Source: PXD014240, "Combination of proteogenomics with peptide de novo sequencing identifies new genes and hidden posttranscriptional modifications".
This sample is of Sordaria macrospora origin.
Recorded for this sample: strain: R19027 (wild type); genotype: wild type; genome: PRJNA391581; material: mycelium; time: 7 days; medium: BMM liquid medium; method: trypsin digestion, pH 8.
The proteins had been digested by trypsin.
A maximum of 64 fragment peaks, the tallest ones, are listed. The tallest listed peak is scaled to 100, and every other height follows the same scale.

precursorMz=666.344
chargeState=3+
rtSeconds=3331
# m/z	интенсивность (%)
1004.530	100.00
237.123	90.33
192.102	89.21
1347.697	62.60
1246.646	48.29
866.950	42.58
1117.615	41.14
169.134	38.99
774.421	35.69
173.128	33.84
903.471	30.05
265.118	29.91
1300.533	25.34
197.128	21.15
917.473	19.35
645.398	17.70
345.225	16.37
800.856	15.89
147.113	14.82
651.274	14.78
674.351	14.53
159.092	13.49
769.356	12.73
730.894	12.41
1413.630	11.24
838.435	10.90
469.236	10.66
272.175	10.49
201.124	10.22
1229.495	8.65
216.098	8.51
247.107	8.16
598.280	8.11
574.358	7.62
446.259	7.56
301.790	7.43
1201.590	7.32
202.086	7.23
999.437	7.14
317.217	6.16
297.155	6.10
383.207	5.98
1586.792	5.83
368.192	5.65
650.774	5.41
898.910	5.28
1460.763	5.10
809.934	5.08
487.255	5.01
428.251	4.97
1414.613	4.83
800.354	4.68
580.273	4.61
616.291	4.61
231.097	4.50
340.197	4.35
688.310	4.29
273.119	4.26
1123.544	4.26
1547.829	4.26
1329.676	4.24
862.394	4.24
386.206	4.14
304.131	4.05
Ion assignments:
y1 +K: 147.113
y3 +AV: 317.217
y4 +E: 446.259
y5 +K: 574.358
y6 +A: 645.398
y7 +E: 774.421
y8 +E: 903.471
y9 +T: 1004.530
y10 +I: 1117.615
y11 +E: 1246.646
y12 +T: 1347.697
y12²⁺: 674.351
y13 +L: 1460.763
y13²⁺: 730.894
y14 +S: 1547.829
y15²⁺ +A: 809.934
y16²⁺ +G: 838.435
y17²⁺ +G: 866.950
y18²⁺ +T: 917.473
b2 +YT: 265.118
y4-H2O: 428.251
y12-H2O: 1329.676
b2-H2O: 247.107
b3-H2O: 304.131
b9-H2O: 862.394
a2: 237.123
TGG internal: 216.098
TE internal: 231.097
GGAS internal: 273.119
Putative peptide: YTGGASLTEITEEAKEAVK
Posterior probability: 0.99
Mods: none; Molecular formula: C86H141N21O33; Monoisotopic mass: 1996.0001 Da; Bonds covered: 17 of 18; Species: Sordaria macrospora; Precursor neutral mass: 1996.010 Da
Likely co-fragmented peptide: TVPVWLADDTEGHDDGIR [z=3] - b2 201.124, y3 345.225, y7 769.356, y11 1229.495, y12 1300.533, y13 1413.630